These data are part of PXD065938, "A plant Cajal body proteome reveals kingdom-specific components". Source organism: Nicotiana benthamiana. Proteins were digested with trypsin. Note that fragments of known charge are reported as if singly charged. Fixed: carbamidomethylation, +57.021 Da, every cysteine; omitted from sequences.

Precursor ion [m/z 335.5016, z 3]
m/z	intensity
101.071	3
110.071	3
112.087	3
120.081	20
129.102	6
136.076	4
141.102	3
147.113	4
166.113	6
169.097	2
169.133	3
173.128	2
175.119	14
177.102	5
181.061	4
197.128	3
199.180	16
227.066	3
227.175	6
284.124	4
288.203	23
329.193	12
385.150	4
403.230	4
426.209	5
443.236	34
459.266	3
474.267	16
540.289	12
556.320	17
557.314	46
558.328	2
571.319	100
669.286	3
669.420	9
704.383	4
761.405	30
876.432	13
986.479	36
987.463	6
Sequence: QDGFPERR
ID confidence: 99%
Precursor mass error: -0.6 ppm | Share of listed intensity explained: 38% | Backbone bonds with an ion: 6 of 7 | Observed mass: 1003.483 Da
Interpreted peaks: y1 175.119; y2++ 166.113; y4 557.314; y5 704.383; y6 761.405; y7 876.432; y3-NH3 443.236; y4-NH3 540.289; b2-NH3 227.066; a1 101.071; imm R-NH3 112.087; imm F 120.081